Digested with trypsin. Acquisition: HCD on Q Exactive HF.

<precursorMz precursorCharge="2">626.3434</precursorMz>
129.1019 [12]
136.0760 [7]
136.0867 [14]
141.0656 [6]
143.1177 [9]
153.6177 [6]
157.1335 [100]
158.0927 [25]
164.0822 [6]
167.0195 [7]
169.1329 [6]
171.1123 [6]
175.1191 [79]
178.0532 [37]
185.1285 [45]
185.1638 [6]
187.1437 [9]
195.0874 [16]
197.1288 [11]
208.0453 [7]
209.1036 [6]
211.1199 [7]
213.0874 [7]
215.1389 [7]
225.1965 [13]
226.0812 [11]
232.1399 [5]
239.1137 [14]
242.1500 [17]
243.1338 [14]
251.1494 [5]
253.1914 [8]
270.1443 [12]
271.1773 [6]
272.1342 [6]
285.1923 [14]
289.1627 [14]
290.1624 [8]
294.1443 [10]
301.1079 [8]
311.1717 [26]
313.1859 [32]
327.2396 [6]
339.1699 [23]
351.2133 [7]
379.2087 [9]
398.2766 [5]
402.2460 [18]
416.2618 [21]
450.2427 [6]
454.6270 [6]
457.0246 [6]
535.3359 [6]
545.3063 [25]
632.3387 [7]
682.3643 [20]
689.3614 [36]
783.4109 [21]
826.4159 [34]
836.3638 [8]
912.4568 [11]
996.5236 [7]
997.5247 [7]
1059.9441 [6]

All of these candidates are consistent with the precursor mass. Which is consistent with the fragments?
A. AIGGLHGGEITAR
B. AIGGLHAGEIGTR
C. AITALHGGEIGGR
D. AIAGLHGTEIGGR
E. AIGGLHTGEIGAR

The answer is D. b and y ions matched to peaks: 3 for A, 4 for B, 5 for C, 10 for D and 5 for E.

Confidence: 0.99
Assigned peaks:
- 175.1191: y1
- 232.1399: y2
- 289.1627: y3
- 402.2460: y4
- 632.3387: y6
- 689.3614: y7
- 826.4159: y8
- 996.5236: y10
- 185.1285: b2
- 313.1859: b4
- 158.0927: y1-NH3
- 272.1342: y3-NH3
- 157.1335: a2
- 285.1923: a4
- 143.1177: internal-GL-CO
- 171.1123: internal-GL
- 195.0874: internal-HG
- 215.1389: internal-EI-CO
- 242.1500: internal-IAG
- 243.1338: internal-EI
- 251.1494: internal-LH
- 379.2087: internal-AGLH
- 997.5247: y10 isotope